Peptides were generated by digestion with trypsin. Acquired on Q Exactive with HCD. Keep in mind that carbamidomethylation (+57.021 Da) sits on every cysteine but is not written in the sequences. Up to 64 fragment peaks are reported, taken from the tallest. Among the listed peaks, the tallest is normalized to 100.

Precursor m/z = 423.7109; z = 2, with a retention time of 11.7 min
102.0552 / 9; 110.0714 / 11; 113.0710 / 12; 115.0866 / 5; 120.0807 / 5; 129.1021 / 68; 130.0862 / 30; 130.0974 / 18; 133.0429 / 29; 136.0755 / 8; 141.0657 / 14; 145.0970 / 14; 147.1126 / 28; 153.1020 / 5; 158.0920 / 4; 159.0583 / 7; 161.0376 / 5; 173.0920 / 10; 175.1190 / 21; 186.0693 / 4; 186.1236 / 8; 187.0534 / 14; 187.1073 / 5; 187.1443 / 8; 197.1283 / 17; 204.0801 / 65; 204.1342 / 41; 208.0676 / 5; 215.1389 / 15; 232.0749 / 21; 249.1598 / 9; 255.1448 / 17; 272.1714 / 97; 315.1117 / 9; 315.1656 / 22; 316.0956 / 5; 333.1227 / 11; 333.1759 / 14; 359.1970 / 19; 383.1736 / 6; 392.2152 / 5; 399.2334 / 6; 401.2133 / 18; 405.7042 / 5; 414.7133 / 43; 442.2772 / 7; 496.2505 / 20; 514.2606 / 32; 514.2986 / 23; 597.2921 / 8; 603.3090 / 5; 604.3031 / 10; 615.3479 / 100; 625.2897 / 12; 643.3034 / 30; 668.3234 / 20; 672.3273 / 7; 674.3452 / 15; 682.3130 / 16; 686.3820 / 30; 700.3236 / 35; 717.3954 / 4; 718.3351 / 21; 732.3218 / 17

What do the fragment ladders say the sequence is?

The 2+ precursor ion, m/z 423.7109, has neutral mass 845.407 Da.

Series: y; read from: C-terminus; start: water plus a proton (19.018):
y1 175.1190: +156.1012 = R
y2 272.1714: +97.0524 = P
y3 401.2133: +129.0419 = E
y4 514.2986: +113.0853 = L/I
y5 615.3479: +101.0493 = T
y6 686.3820: +71.0341 = A
Delta (MH+ - last y): 160.03 = C(+57.02)

b series, reading in from the N-terminus, initial value a proton (1.007):
b2 232.0749: +231.0676 = a gap, perhaps A + C(+57.02)
b3 333.1227: +101.0478 = T

Result: CATLEPR, 845.407 Da (calculated). The masses do not tell L from I, so that choice is not read from the ladders.

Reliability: confident, 99%
Assigned peaks:
102.0552 imm E
133.0429 a1
145.0970 int. AT-CO
158.0920 y1-NH3
173.0920 int. AT
175.1190 y1
187.1443 int. TL-CO
197.1283 int. TL-H2O
204.0801 a2
215.1389 int. TL
232.0749 b2
255.1448 y2-NH3
272.1714 y2
315.1117 b3-H2O
333.1227 b3
401.2133 y3
514.2986 y4
615.3479 y5
686.3820 y6